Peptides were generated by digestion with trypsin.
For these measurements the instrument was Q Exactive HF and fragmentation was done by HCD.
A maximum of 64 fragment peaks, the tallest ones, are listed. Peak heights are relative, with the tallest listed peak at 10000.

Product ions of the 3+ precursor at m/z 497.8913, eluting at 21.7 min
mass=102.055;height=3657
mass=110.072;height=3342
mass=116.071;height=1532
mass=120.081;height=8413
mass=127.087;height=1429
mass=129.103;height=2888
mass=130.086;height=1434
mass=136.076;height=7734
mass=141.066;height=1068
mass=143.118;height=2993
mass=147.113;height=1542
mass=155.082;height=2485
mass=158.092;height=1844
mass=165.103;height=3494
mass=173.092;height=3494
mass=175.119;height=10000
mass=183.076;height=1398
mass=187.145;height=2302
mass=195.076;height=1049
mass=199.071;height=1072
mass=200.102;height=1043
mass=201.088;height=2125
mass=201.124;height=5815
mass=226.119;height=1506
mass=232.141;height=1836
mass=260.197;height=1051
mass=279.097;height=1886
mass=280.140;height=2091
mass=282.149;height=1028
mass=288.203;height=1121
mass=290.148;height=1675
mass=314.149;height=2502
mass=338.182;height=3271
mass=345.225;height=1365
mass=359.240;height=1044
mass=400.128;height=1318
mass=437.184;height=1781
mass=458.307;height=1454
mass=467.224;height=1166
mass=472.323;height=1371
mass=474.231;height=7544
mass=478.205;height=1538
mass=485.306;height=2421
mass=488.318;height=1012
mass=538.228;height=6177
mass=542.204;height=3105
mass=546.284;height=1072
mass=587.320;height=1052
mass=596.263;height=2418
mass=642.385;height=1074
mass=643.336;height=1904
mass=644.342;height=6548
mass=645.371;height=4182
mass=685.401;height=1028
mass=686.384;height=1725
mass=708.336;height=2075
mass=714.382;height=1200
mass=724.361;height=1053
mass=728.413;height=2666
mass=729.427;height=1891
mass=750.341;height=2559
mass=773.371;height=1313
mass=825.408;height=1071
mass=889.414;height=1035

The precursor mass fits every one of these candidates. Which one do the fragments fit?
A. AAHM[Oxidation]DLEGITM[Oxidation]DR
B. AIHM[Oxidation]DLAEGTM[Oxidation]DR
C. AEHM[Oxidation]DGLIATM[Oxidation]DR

Candidate A. Matched ions (b and y): 7 for A, 4 for B and 5 for C.

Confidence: 0.99
Fragment matches: imm. E at 102.06 | imm. H at 110.07 | y1-NH3 at 158.09 | y1 at 175.12 | b3 at 280.14 | y2 at 290.15 | int HM[Oxidation]D at 400.13 | y3 at 437.18 | y8-NH3²⁺ at 467.22 | y4-CH4SO at 474.23 | b5-CH4SO at 478.21 | y4 at 538.23 | b5 at 542.20 | y5-CH4SO at 587.32 | y6 at 708.34